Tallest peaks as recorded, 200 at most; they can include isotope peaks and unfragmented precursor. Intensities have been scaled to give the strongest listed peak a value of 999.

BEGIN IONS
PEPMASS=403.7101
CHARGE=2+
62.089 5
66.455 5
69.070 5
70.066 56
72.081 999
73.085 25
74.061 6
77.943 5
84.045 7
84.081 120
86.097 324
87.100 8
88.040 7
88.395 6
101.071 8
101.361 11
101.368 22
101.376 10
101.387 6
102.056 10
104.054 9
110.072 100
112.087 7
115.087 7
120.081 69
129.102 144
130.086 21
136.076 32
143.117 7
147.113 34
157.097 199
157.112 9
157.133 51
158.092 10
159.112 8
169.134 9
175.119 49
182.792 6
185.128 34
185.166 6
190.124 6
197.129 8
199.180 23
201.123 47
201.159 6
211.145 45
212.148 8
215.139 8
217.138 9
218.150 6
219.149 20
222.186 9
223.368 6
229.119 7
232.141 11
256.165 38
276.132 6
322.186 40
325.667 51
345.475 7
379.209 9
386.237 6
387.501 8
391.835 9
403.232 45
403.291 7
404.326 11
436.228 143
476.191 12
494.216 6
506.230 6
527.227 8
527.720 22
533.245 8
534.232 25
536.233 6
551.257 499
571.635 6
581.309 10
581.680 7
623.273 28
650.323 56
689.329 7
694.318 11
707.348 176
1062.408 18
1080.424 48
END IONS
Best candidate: VGVS[+27.9949]NFR
Confidence: 90%
Modified residues: formylation on S4
Molecular formula: C35H55N11O11
Backbone bonds with an ion: 6 of 6
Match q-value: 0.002
Protein: Coatomer subunit gamma (At4g34450, Q0WW26)
Measured neutral mass: 805.406 Da
Annotated peaks:
- Imm-V, 72.081
- Imm-V M+1, 73.085
- Imm-R-NH3, 112.087
- Imm-F, 120.081
- a2, 129.102
- b2, 157.097
- y1-NH3, 158.092
- y1, 175.119
- b3, 256.165
- y4²⁺, 276.132
- y2, 322.186
- y5²⁺, 325.667
- y3, 436.228
- y4-H2O, 533.245
- y4-NH3, 534.232
- y4, 551.257
- y5, 650.323
- y6-H2O, 689.329
- y6, 707.348

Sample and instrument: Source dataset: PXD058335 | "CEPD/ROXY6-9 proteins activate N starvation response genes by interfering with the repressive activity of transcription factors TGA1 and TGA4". The sample under study is from Arabidopsis thaliana. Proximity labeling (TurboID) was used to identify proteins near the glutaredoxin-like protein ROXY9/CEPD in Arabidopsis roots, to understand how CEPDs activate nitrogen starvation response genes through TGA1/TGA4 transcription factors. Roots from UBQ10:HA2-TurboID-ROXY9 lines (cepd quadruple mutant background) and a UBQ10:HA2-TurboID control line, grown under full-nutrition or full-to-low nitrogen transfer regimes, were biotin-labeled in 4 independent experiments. Protease used: trypsin. Run on Q Exactive HF. Processing: isotope clusters collapsed and converted to charge 1; other peaks left as measured.